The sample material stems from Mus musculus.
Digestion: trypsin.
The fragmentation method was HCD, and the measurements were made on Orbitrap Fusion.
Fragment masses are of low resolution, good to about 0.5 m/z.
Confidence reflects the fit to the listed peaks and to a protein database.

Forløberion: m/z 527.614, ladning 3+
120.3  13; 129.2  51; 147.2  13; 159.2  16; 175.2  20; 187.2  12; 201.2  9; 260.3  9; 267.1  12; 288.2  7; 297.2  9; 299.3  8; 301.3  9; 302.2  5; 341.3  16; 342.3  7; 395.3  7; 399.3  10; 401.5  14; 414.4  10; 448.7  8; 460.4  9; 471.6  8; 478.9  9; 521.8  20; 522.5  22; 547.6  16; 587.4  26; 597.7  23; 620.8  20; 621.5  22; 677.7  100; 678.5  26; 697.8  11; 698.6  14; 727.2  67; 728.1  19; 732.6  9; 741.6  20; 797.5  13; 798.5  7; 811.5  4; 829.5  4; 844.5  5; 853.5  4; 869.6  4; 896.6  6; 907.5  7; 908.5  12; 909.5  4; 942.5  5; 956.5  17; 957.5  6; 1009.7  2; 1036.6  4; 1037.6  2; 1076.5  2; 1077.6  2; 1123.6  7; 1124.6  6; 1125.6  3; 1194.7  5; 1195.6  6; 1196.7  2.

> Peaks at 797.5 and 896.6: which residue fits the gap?
That is a gap of 99.1, so it matches valine (V) (residue mass 99.1).

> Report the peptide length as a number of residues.
Length: 14 residues.

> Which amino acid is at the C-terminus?
That is lysine (K).

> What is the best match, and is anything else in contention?
QGQEEIVSLHAEIK (confidence 0.99)

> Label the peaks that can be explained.
727.2 → y13^2
129.2 → y1-H2O
521.8 → precursor-H2O^3
698.6 → y12^2
797.5 → y7
147.2 → y1
399.3 → y7^2
260.3 → y2
460.4 → y4
297.2 → b3-NH3
448.7 → y8^2
299.3 → y5^2
798.5 → y7 13C
896.6 → y8
853.5 → b8-H2O
1009.7 → y9

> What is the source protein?
Uveal autoantigen with coiled-coil domains and ankyrin repeats (Uaca, Q8CGB3), residues 957 to 970.